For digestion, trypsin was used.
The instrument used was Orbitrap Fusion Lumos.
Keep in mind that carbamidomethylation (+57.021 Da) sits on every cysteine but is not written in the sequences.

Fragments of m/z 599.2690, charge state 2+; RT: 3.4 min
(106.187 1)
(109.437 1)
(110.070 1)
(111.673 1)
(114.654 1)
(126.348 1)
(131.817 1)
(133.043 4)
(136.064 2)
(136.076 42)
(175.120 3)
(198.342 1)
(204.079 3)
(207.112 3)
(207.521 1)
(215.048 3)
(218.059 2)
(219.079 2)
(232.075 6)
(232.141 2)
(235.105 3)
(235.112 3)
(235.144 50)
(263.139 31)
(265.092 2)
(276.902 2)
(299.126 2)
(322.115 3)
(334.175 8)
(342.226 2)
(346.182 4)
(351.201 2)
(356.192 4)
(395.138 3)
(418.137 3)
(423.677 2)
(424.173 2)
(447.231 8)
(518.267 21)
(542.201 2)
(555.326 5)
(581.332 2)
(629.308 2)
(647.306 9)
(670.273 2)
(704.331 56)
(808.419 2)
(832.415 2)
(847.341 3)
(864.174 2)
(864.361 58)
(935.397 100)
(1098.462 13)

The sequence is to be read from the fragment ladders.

Precursor neutral mass is 1196.523 Da (m/z 599.2690, charge state 2+).

y ladder (C-terminus first), start = water + proton (19.018):
y1 175.120: +156.102 = R
y2 232.141: +57.021 = G
y3 346.182: +114.041 = N
y4 447.231: +101.049 = T
y5 518.267: +71.036 = A
y6 647.306: +129.039 = E
y7 704.331: +57.025 = G
y8 864.361: +160.030 = C(+57.02)
y9 935.397: +71.036 = A
y10 1098.462: +163.065 = Y
Step from the last y ion to MH+: 99.07 = V

For the b series, read from the N-terminus and start from a proton (1.007):
b2 263.139: +262.132 = perhaps V + Y (order unknown)
b3 334.175: +71.036 = A

This spectrum was matched to VYACGEATNGR, which has a computed mass of 1196.524 Da.

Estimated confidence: 99%
Explained peaks: 133.04 = immonium C(cam) | 136.08 = immonium Y | 175.12 = y1 | 204.08 = internal AC-CO | 207.11 = internal YA-CO | 218.06 = internal CG | 232.08 = internal AC | 232.14 = y2 | 235.11 = internal YA | 235.14 = a2 | 263.14 = b2 | 334.18 = b3 | 346.18 = y3 | 395.14 = internal YAC | 418.14 = internal ACGE | 423.68 = y8-H2O²⁺ | 424.17 = y8-NH3²⁺ | 447.23 = y4 | 518.27 = y5 | 647.31 = y6 | 704.33 = y7 | 847.34 = y8-NH3 | 864.36 = y8 | 935.40 = y9 | 1098.46 = y10